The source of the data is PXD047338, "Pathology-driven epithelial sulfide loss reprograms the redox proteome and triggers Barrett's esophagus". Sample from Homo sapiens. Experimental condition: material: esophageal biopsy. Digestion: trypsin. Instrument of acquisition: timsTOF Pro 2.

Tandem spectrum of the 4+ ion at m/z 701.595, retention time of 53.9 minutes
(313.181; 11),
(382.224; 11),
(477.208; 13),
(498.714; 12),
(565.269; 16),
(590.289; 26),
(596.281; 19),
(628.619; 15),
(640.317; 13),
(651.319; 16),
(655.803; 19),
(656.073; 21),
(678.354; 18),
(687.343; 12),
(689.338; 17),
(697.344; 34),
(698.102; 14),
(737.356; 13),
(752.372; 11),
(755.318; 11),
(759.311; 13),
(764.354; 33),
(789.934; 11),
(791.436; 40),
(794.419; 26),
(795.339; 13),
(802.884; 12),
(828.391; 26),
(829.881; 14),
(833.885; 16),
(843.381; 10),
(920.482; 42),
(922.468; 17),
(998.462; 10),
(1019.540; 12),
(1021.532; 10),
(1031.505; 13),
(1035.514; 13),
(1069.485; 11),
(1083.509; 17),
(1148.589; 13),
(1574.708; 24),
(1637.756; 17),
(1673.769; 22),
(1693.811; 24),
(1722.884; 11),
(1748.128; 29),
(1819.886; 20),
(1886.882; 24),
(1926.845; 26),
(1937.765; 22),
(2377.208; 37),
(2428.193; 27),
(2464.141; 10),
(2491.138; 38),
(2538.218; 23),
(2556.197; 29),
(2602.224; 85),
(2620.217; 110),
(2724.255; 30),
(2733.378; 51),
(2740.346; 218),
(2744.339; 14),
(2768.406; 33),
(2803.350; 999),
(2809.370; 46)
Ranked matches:
  AIQDHLLEVEQSKDQM[Oxidation]EKEM[Oxidation]LEK (confidence 90%)
Monoisotopic mass: 2802.3416 Da | Share of listed intensity explained: 54% | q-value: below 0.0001 | From protein: Nucleoprotein TPR (TPR, P12270) | Taxon: Homo sapiens | Order taken from the database: A1-Q3, D4-H5, S12-Q15, E17-K23
Ion assignments: 922.468: y7, 1069.485: y8, 764.354: y12++, 828.391: y13++, 628.619: y15+++, 2491.138: y20, 313.181: b3, 565.269: b5, 678.354: b6, 791.436: b7, 920.482: b8, 1019.540: b9, 1148.589: b10, 1637.756: y13-H2O, 998.462: y16-NH3++, 2602.224: y21-NH3, 697.344: parent-NH3++++, 2803.350: parent